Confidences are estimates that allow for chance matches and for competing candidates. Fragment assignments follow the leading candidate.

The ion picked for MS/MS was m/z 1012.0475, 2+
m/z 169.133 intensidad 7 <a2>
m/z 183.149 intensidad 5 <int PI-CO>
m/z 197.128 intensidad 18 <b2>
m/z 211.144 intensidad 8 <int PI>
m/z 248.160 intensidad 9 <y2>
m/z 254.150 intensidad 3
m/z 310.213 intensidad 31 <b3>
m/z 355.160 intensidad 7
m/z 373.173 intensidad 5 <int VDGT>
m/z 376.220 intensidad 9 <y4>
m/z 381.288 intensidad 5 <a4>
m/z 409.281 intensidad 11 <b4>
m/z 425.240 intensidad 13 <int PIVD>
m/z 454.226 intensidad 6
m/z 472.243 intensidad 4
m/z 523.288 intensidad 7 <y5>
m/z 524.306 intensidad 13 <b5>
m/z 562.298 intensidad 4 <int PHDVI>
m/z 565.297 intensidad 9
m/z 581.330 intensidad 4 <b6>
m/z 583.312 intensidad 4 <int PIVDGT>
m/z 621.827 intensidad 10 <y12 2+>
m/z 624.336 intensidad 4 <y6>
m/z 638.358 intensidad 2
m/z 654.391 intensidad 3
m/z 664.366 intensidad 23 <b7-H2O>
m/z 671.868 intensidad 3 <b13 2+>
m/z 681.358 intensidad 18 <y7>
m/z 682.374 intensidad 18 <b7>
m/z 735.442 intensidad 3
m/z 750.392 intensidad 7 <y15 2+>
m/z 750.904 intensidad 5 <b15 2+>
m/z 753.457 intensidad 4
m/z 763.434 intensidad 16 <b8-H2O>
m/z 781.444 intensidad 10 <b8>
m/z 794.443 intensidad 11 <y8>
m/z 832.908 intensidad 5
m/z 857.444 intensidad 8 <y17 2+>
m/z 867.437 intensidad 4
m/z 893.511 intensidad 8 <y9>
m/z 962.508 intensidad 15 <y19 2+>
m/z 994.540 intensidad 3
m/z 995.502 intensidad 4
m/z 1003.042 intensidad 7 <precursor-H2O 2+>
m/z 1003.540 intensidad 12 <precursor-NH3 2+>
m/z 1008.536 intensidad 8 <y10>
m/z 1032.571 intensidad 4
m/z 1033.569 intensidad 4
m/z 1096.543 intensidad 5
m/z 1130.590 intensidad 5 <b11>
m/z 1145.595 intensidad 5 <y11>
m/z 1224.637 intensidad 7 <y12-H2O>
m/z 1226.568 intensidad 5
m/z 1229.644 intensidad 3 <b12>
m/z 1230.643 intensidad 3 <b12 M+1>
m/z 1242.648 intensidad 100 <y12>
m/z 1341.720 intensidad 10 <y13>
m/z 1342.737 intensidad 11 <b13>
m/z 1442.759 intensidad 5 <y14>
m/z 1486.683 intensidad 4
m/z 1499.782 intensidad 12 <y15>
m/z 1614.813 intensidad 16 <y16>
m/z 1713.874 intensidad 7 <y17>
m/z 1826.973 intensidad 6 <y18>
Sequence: VPIVDGTVPHDVIGTFGATK (99%)
Modified residues: none
Formula: C92H147N23O28
Precursor error: +0.9 ppm
Share of listed intensity explained: 87%
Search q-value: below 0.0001
Protein: Small ribosomal subunit protein uS5 (rpsE, O67563)
Residues: 91-110
Observed mass: 2022.080 Da

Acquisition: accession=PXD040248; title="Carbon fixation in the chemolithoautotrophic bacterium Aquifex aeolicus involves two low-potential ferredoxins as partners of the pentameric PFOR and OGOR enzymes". In terms of species, the sample is from Aquifex aeolicus. Sample details: strain: VF5; material: cells; medium: SME mineral medium with thiosulfate under H2/CO2; time: late exponential phase; extract: total protein extract (5% SDS), S-Trap digestion. Proteins were cut into peptides with trypsin. These are HCD spectra acquired on Q Exactive.